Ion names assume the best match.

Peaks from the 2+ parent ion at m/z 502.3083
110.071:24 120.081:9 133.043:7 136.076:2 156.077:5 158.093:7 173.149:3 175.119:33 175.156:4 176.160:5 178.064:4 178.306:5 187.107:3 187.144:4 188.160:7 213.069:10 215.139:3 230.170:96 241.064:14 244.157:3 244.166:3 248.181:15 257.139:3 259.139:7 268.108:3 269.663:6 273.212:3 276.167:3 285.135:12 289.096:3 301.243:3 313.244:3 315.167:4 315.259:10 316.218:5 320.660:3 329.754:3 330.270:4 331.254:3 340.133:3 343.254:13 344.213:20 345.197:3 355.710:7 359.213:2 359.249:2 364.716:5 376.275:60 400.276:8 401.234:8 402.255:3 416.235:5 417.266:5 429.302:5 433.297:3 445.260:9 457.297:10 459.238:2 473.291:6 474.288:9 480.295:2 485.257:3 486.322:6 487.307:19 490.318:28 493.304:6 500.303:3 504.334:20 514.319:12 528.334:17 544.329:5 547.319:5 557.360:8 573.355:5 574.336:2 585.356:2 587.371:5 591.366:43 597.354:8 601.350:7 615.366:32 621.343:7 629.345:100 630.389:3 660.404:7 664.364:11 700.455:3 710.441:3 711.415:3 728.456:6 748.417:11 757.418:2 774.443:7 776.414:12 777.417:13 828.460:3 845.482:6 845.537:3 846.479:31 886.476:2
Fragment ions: 175.12 = y1 +R | 276.17 = y2 +T | 547.32 = y5 +ASI | 660.40 = y6 +L | 344.21 = b1 +(+229.16)-N | 457.30 = b2 +L | 528.33 = b3 +A | 615.37 = b4 +S | 728.46 = b5 +I | 158.09 = y1-NH3 | 259.14 = y2-NH3 | 597.35 = b4-H2O | 710.44 = b5-H2O | 316.22 = a1 | 429.30 = a2 | 587.37 = a4 | 700.46 = a5 | 493.30 = precursor-H2O++ | 230.17 = tag ion
Candidate: (+229.16)-NLASITR (prob. 0.95)
Modifications: a TMT 6/10/11-plex tag on the N-terminus; Theoretical neutral mass: 1002.6025 Da; Precursor error: -0.4 ppm; Backbone bonds with an ion: 6 of 6; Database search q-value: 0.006; Organism: Mus musculus; Observed mass: 1002.602 Da; Order not shown by the fragments: none
Likely also present: (+229.16)-LGNDFHTNK(+229.16) (3+), giving 376.28 = y1 | 400.28 = b2 | 490.32 = y2 | 514.32 = b3 | 591.37 = y3 | 629.35 = b4 | 776.41 = b5

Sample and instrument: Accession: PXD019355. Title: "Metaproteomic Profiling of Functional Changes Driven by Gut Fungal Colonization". The sample material stems from Mus musculus. Recorded for this sample: material: jejunal tissue. Digestion was done with trypsin. Precursors were fragmented using HCD; instrument: Orbitrap Fusion Lumos.